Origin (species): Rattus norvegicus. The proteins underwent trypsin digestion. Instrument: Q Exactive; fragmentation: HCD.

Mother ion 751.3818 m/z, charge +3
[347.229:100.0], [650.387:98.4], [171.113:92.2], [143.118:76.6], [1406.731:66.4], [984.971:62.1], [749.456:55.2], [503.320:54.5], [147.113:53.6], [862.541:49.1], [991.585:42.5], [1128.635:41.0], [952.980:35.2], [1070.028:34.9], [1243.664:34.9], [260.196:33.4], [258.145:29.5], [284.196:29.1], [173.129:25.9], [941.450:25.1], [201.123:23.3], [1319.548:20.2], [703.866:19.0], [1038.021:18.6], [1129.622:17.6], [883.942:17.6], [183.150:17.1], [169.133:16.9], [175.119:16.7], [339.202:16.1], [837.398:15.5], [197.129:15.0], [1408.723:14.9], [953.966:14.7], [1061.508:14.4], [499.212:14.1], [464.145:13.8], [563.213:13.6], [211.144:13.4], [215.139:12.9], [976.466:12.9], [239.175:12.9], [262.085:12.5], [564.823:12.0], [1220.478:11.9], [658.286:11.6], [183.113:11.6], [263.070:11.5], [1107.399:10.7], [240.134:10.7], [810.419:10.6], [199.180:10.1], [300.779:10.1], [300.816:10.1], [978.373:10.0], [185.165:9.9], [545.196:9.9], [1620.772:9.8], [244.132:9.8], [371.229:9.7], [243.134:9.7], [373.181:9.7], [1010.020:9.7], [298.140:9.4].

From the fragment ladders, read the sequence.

The uncharged mass of the precursor at m/z 751.3818 (3+) is 2251.124 Da.

y-ion series, C-terminus onward, starting at 19.018 (water plus a proton):
y1 147.113: +128.095 = K
y2 260.196: +113.083 = L/I
y3 347.229: +87.033 = S
y? 503.320: +156.091 = a gap, perhaps R, or G + V
y? 650.387: +147.067 = F
y? 749.456: +99.069 = V
y? 862.541: +113.085 = L/I
y? 991.585: +129.044 = E
y? 1128.635: +137.050 = H
y? 1243.664: +115.029 = D
y? 1406.731: +163.067 = Y
Subtract the last y ion from the whole peptide (MH+): 845.40 = a stretch of undetermined residues

The b ions, taken from the N-terminus, build up from a proton (1.007):
b2 171.113: +170.106 = a gap, perhaps A + V, or G + L/I
b3 284.196: +113.083 = L/I
b4 371.229: +87.033 = S

b 371.229 plus y 1406.731 differs from the neutral mass plus two protons by 475.18 = a stretch of undetermined residues

Together the steps give {170.106}LS{475.18}YDHELVF{156.091}SLK, with each open stretch written as its mass. L = Leu or Ile.

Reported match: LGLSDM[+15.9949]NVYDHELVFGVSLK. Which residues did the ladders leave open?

170.106: LG, 170.106 by calculation
475.18: DM[+15.9949]NV, 475.174 by calculation
156.091: GV, 156.090 by calculation
The whole peptide comes to 2251.119 Da, against 2251.124 measured.

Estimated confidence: 99%
Interpreted peaks:
mz,ion
143.118,a2
147.113,y1
171.113,b2
173.129,LS-CO internal
183.113,LS-H2O internal
201.123,LS internal
215.139,y4-NH3^2+
240.134,GLS-H2O internal
243.134,EL internal
258.145,GLS internal
260.196,y2
262.085,M[+15.9949]N internal
263.070,DM[+15.9949] internal
284.196,b3
347.229,y3
371.229,b4
464.145,SDM[+15.9949]N internal
503.320,y5
545.196,YDHE internal
564.823,y10^2+
650.387,y6
703.866,y12^2+
749.456,y7
810.419,y14^2+
862.541,y8
883.942,y15^2+
941.450,y16^2+
976.466,y17-NH3^2+
984.971,y17^2+
991.585,y9
1038.021,y19-CH4SO^2+
1061.508,y19-NH3^2+
1070.028,y19^2+
1128.635,y10
1243.664,y11
1406.731,y12